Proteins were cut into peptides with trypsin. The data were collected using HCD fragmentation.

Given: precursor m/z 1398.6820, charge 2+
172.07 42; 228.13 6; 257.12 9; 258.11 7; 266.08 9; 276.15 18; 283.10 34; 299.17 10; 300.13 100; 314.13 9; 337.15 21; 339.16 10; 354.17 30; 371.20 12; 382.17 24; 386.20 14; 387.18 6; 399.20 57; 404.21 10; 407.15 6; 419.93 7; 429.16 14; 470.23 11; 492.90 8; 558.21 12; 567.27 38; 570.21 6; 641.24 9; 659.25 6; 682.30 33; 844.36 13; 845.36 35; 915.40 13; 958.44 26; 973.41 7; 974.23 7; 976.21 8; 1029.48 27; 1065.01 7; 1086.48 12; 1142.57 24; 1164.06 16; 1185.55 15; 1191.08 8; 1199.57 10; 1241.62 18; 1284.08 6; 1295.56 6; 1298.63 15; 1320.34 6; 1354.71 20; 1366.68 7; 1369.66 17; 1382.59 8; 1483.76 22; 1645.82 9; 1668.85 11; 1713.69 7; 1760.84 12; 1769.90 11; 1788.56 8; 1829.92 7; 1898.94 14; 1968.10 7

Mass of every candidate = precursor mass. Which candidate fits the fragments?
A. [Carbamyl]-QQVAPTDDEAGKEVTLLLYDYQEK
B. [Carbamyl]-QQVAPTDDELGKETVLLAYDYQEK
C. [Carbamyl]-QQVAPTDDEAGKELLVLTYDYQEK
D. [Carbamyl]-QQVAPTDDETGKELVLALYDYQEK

Candidate D.

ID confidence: almost certain, 99%
Labelled peaks:
b1: 172.07
internal QV: 228.13
internal QE: 258.11
y2: 276.15
b2-NH3: 283.10
internal QVA: 299.17
b2: 300.13
internal PTD: 314.13
a3: 371.20
b3-NH3: 382.17
y3-H2O: 386.20
y3-NH3: 387.18
b3: 399.20
y3: 404.21
internal DYQ: 407.15
internal PTDD: 429.16
b4: 470.23
y4: 567.27
internal YDYQ: 570.21
internal PTDDET: 659.25
y5: 682.30
y6: 845.36
y7: 958.44
y8: 1029.48
y18++: 1065.01
y9: 1142.57
y20++: 1164.06
y21-NH3++: 1191.08
y21++: 1199.57
y10: 1241.62
b12-H2O: 1295.56
y11: 1354.71
y12: 1483.76
y15: 1769.90
y16: 1898.94